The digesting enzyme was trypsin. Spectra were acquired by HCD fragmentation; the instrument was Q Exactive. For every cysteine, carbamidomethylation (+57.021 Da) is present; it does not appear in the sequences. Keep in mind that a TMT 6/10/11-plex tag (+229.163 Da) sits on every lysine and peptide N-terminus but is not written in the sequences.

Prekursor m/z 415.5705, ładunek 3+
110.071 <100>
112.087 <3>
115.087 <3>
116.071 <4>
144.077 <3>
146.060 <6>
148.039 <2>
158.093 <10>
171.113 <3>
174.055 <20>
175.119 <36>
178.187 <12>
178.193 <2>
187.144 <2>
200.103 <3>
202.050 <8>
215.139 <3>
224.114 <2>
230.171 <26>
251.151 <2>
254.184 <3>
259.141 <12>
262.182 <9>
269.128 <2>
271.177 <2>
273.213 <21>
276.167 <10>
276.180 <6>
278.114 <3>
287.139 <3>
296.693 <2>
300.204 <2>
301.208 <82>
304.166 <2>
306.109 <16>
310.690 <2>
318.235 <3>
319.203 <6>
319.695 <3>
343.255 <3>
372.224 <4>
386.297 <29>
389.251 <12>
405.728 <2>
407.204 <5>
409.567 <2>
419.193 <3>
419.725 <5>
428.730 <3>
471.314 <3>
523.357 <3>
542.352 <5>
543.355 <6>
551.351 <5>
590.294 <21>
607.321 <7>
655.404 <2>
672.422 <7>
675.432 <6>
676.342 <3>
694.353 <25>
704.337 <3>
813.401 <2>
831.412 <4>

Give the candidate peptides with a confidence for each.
{"AIHSW[+31.9898]LTR": "fairly high"}

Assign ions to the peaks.
110.071: Imm-H; 301.208: b1; 175.119: y1; 386.297: a2; 230.171: intact tag; 694.353: y5; 590.294: y4-NH3; 273.213: a1; 306.109: internal-SW[+31.9898]; 389.251: y3; 259.141: y2-NH3; 158.093: y1-NH3; 276.167: y2; 607.321: y4; 276.180: b3++; 419.725: b5-H2O++; 551.351: b3; 407.204: y6-H2O++; 831.412: y6; 372.224: y3-NH3; 112.087: Imm-R-NH3; 319.695: b4++; 215.139: internal-LT; 676.342: y5-H2O; 278.114: internal-SW[+31.9898]-CO; 428.730: b5++; 419.193: internal-SW[+31.9898]L; 523.357: a3; 813.401: y6-H2O; 409.567: parent-H2O+++; 304.166: y4++; 310.690: b4-H2O++; 251.151: internal-IH; 187.144: internal-LT-CO

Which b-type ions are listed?
b1, b3, b4 and b5.

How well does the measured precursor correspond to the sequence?
Calc. m/z 415.5698, error +1.7 ppm.